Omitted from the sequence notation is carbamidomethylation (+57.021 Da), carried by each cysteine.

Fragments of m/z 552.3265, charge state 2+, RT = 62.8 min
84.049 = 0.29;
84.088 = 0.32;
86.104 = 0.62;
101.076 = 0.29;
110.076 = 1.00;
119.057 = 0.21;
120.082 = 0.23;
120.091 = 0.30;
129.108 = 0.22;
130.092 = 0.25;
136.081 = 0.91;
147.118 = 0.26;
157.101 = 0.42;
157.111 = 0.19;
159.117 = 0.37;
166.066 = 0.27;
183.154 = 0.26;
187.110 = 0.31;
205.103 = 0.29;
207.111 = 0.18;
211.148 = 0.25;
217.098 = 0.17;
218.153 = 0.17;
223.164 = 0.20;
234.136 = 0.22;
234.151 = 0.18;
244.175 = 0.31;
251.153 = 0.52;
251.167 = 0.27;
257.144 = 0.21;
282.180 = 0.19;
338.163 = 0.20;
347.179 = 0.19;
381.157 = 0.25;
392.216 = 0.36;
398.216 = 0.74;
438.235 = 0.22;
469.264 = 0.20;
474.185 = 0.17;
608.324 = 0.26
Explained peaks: {"147.118": "y1 +K", "234.151": "y2 +S", "438.235": "y4 +GF", "608.324": "y6 +AV", "187.110": "b2 +SV", "130.092": "y1-NH3", "159.117": "a2", "120.082": "imm F"}
Hits:
  SVVPLAVGFSK (probable)
Mods: none | Elemental formula: C52H86N12O14 | Monoisotopic mass: 1102.6386 Da | Intensity explained: 17% | Cleavages seen: 5 of 10 | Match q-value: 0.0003 | Residues the ladder does not order: S1-V2, V3-L5, A6-V7, G8-F9

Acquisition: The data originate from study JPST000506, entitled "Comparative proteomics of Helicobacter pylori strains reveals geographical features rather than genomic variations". Sample details: organism: Helicobacter pylori. Proteolysis: trypsin.